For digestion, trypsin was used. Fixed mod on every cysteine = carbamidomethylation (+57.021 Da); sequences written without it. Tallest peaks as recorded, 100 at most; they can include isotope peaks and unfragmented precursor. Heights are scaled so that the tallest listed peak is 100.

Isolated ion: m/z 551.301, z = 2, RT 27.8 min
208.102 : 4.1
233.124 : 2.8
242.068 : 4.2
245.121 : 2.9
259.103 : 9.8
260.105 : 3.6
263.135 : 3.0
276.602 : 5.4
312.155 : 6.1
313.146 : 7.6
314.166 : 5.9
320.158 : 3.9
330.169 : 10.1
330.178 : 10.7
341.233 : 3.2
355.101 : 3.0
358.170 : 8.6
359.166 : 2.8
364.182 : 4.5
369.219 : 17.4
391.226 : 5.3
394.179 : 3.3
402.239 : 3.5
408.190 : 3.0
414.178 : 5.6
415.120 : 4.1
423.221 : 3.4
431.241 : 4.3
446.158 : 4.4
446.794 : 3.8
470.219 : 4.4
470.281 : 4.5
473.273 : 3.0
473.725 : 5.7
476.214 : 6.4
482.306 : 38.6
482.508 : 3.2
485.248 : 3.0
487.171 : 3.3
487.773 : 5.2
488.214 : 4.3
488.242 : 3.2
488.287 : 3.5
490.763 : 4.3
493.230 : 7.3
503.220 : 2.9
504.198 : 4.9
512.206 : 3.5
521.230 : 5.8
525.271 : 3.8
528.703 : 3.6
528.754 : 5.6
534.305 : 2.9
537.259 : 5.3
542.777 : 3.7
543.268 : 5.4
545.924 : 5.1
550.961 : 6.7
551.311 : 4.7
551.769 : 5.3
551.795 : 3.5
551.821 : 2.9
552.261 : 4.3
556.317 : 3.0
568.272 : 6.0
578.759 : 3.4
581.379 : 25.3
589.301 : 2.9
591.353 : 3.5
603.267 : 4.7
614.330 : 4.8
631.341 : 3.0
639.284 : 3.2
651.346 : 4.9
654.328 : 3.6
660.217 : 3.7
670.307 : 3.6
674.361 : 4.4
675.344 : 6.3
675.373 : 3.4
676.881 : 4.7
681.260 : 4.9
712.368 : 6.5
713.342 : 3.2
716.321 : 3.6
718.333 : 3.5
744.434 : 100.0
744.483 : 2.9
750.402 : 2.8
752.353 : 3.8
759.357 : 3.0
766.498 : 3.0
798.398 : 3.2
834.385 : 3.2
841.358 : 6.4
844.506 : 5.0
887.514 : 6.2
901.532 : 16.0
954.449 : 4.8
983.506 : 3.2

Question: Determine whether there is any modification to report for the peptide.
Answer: No modifications to list.

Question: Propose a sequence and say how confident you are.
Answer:
  NSGVYVLPPR	firm

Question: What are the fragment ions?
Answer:
* 259.103 = b3
* 260.105 = b3 iso1
* 320.158 = internal GVY
* 358.170 = b4
* 369.219 = y3
* 473.273 = internal YVLP
* 482.306 = y4
* 503.220 = b5-H2O
* 504.198 = b5-NH3
* 521.230 = b5
* 581.379 = y5
* 603.267 = b6-NH3
* 744.434 = y6

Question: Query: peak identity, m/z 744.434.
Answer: m/z 744.434 corresponds to y6, i.e. the last 6 residues (YVLPPR), charge 1+.

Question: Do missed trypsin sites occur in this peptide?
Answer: Zero missed sites.

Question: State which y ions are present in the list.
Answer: y3, y4, y5 and y6.

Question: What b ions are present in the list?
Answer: b3, b4 and b5.